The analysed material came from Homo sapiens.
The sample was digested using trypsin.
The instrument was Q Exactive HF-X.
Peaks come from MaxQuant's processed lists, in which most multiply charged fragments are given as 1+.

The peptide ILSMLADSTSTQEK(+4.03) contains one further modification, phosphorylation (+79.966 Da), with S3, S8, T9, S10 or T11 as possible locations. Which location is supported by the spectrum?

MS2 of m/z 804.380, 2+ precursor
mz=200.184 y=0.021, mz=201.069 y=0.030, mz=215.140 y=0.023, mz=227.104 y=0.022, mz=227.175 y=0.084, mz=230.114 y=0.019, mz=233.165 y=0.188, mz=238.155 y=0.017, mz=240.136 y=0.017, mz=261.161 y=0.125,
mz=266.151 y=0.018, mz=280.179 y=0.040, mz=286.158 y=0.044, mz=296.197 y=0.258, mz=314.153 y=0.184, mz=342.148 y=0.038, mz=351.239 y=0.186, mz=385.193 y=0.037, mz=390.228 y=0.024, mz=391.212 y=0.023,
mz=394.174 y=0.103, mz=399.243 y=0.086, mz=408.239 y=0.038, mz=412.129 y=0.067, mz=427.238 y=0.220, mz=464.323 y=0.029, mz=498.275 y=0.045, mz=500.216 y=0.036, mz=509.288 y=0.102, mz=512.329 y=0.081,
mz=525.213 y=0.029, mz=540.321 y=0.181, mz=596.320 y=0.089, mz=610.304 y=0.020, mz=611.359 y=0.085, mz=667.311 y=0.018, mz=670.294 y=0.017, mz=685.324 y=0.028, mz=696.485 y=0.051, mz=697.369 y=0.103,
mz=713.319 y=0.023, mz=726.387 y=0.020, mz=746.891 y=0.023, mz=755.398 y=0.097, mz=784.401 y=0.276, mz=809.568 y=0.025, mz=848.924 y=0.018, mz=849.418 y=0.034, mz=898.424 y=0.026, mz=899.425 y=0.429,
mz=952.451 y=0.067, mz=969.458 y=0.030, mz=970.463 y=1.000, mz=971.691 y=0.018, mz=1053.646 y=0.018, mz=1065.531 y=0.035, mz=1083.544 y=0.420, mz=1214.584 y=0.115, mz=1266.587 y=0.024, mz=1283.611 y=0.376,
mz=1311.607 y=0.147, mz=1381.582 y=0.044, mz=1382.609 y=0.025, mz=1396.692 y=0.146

The site is S3, that is, ILS(+79.97)MLADSTSTQEK(+4.03). There is a fit between y8 at 899.425, y9 at 970.463 and y10 at 1083.544 and S3, and none between y8 at 899.425, y9 at 970.463 and y10 at 1083.544 and S8. The assignment to S3 agrees with y8 at 899.425, y9 at 970.463 and y10 at 1083.544, while the assignment to T9 does not. Evidence: y8 at 899.425, y9 at 970.463 and y10 at 1083.544. Fits S3. Does not fit S10.

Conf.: 0.99
Peak annotations: 227.18 [b2], 230.11 [int TQ], 280.18 [y2], 296.20 [b3-98], 390.23 [y3-18], 391.21 [y3-17], 394.17 [b3], 408.24 [y3], 412.13 [int LS(+79.97)M], 427.24 [b4-98], 509.29 [y4], 525.21 [b4], 540.32 [b5-98], 596.32 [y5], 611.36 [b6-98], 697.37 [y6], 726.39 [b7-98], 755.40 [prec-98^2+], 784.40 [y7], 899.43 [y8], 952.45 [y9-18], 970.46 [y9], 1065.53 [y10-18], 1083.54 [y10], 1214.58 [y11], 1283.61 [y12-98], 1381.58 [y12], 1396.69 [y13-98]